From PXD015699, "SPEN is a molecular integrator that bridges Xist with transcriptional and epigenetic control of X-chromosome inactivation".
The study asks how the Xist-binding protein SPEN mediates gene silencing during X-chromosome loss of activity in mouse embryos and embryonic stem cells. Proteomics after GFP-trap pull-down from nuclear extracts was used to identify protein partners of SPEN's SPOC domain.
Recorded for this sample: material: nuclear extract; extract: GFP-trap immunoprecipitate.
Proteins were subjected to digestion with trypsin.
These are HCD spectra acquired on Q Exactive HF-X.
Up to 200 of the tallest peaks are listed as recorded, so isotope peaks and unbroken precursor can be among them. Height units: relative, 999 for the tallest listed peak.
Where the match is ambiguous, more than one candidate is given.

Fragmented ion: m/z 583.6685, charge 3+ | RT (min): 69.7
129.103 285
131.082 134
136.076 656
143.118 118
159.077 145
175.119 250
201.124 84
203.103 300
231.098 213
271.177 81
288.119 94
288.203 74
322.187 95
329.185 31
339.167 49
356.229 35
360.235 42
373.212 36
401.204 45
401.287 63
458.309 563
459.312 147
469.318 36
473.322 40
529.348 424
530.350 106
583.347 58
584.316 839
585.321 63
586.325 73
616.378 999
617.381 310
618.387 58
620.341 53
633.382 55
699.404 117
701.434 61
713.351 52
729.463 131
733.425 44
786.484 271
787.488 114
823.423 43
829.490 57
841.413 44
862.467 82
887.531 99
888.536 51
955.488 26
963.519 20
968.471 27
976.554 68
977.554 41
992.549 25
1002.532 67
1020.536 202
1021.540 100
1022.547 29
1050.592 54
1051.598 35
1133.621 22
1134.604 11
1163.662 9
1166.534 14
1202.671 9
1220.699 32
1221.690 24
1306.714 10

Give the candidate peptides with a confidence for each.
TEGLKGIYTGLSAGLLR
Estimated confidence: 99%

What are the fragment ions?
131.082 = int. TG-CO, 136.076 = imm. Y, 159.077 = int. TG, 175.119 = y1, 201.124 = int. LS, 203.103 = a2, 231.098 = b2, 271.177 = y2-NH3, 288.119 = b3, 288.203 = y2, 329.185 = int. GLSA, 356.229 = y7-H2O++, 401.204 = b4, 401.287 = y3, 458.309 = y4, 459.312 = y4 M+1, 529.348 = y5, 530.350 = y5 M+1, 586.325 = b6, 616.378 = y6, 617.381 = y6 M+1, 618.387 = y6 M+2, 699.404 = b7, 729.463 = y7, 786.484 = y8, 787.488 = y8 M+1, 862.467 = b8, 887.531 = y9, 888.536 = y9 M+1, 963.519 = b9, 992.549 = a10, 1002.532 = b10-H2O, 1020.536 = b10, 1021.540 = b10 M+1, 1022.547 = b10 M+2, 1050.592 = y10, 1051.598 = y10 M+1, 1133.621 = b11, 1220.699 = y12

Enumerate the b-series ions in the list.
b2, b3, b4, b6, b7, b8, b9, b10 and b11.

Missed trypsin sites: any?
Uncut after K5; total 1.

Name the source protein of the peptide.
Mitochondrial 2-oxoglutarate/malate carrier protein (Slc25a11, Q9CR62), residues 74 to 90.

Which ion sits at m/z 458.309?
The peak at m/z 458.309 belongs to y4, i.e. the last 4 residues (GLLR), charge 1+.